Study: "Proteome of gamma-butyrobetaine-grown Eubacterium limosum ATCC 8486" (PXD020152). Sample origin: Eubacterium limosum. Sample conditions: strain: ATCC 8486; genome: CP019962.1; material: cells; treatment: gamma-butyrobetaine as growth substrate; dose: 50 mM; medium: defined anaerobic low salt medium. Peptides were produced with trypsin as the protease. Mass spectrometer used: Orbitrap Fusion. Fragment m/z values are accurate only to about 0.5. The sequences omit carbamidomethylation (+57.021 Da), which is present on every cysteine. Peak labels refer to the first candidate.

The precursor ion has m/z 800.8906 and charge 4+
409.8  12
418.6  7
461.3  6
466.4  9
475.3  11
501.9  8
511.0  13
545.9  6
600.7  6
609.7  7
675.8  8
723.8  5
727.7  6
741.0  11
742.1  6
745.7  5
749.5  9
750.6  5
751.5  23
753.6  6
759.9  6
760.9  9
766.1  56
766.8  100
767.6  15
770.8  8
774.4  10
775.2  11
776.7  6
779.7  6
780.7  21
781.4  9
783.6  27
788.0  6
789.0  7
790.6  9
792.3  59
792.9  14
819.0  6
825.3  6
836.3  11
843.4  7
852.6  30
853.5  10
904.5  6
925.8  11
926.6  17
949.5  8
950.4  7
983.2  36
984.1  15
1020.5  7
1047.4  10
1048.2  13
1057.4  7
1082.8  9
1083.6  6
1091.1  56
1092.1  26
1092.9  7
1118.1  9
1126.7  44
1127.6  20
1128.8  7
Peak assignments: 475.3 -> y4 | 852.6 -> y16²⁺ | 925.8 -> y17²⁺ +F | 983.2 -> y18²⁺ +N | 1047.4 -> y19²⁺ +E | 1091.1 -> y20²⁺ +S | 1126.7 -> y21²⁺ +A | 751.5 -> y21³⁺ | 836.3 -> b7 | 949.5 -> b8 +I | 1020.5 -> b9 +A | 511.0 -> b9²⁺ | 675.8 -> b12²⁺ +SEN | 749.5 -> b13²⁺ +F | 1057.4 -> b19²⁺
ID: QQSHIELIASENFVSEAVMEAMGSHLTNK
Estimated confidence: very likely
Formula: C136H218N38O47S2
Theoretical neutral mass: 3199.5278 Da
Precursor mass error: +1.7 ppm
Bonds covered: 9 of 28
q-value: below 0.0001